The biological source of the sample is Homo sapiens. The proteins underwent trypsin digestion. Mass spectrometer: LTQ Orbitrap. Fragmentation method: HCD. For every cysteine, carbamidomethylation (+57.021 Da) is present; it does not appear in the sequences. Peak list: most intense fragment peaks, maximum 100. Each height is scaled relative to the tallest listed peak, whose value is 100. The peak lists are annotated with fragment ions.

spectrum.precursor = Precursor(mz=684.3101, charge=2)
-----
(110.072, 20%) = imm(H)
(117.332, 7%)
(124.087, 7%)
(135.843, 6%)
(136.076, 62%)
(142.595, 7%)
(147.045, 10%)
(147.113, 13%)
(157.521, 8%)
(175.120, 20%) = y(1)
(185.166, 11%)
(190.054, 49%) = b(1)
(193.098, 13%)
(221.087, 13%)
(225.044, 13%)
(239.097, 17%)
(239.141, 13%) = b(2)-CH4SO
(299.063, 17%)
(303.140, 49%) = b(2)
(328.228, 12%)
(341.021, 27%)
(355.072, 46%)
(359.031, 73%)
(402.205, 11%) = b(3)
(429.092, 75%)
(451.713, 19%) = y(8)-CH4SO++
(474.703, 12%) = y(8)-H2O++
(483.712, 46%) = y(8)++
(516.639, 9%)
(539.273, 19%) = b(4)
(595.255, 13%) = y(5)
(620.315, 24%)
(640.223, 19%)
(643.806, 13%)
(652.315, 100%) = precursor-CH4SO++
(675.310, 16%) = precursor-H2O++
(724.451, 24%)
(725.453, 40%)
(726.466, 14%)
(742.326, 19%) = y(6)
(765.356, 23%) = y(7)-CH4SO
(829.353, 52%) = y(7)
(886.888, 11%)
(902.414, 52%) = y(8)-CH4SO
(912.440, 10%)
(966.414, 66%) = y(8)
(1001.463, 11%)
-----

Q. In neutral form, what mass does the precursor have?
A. (m/z − 1.00728) × 2 = 1366.606 Da.

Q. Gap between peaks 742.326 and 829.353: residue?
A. Between the peaks lies a gap of 87.027, matching serine (S), for which the residue mass is 87.032.

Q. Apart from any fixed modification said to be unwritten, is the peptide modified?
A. Reportable modification: yes; acetylation on the N-terminus, oxidation on M1 and oxidation on M9.

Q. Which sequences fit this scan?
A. [Acetyl]-M[Oxidation]LVHSFSAM[Oxidation]DR [confident]

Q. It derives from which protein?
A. Isoform 2 of Transcription factor AP-2-alpha (TFAP2A, P05549-5), residues 1 to 11.